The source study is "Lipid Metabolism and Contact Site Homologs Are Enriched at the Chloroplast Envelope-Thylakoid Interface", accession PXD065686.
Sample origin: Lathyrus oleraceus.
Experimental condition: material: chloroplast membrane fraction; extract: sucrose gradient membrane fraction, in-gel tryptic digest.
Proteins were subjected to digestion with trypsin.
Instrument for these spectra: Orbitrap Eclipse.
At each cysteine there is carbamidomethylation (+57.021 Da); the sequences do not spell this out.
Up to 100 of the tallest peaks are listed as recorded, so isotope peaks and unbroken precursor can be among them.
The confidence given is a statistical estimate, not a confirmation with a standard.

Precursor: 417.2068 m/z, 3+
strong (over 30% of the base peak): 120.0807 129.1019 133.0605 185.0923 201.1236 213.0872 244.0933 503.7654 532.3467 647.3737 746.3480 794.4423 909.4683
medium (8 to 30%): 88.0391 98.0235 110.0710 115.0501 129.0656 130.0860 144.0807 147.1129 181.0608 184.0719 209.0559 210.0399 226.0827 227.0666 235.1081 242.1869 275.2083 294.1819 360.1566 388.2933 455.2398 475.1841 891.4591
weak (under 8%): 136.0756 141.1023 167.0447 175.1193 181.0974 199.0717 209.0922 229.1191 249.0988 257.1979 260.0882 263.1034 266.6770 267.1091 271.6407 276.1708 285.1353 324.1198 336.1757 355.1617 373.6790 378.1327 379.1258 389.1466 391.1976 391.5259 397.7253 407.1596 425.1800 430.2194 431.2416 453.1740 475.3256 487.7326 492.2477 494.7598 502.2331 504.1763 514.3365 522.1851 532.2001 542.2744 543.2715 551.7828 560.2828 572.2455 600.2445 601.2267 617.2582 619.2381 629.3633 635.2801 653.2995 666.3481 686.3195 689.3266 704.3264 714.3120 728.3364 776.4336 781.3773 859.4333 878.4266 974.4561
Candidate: DQPDFDGSLKK (confident)
Molecular formula: C54H84N14O20; Mass error: -0.0 ppm; Share of listed intensity explained: 65%; Bond coverage: 9 of 10; Protein match: Uncharacterized protein (KIW84_040119, A0A9D4X670); Position in protein: 182-192
Peaks accounted for:
- 88.0391: a1
- 120.0807: imm F
- 129.1019: y1-H2O
- 130.0860: y1-NH3
- 147.1129: y1
- 185.0923: internal PD-CO
- 201.1236: internal SL
- 213.0872: internal PD
- 226.0827: b2-H2O
- 227.0666: b2-NH3
- 235.1081: internal DF-CO
- 242.1869: internal LK
- 244.0933: b2
- 257.1979: y2-H2O
- 260.0882: internal DGS
- 263.1034: internal DF
- 266.6770: y5++
- 275.2083: y2
- 324.1198: b3-NH3
- 360.1566: internal PDF
- 378.1327: internal DFD
- 388.2933: y3
- 397.7253: y7++
- 407.1596: internal FDGS
- 455.2398: y8++
- 475.1841: internal PDFD
- 475.3256: y4
- 494.7598: y9-H2O++
- 503.7654: y9++
- 514.3365: y5-H2O
- 532.3467: y5
- 619.2381: internal PDFDGS
- 629.3633: y6-H2O
- 647.3737: y6
- 776.4336: y7-H2O
- 794.4423: y7
- 891.4591: y8-H2O
- 909.4683: y8
Likely co-fragmented peptide: FKDLGEEHFK, 3+, precursor 417.21. Ions: b2 276.1708, y2 294.1819, b3 391.1976, y3 431.2416, y4 560.2828, y5 689.3266, y6 746.3480, y7 859.4333, y8 974.4561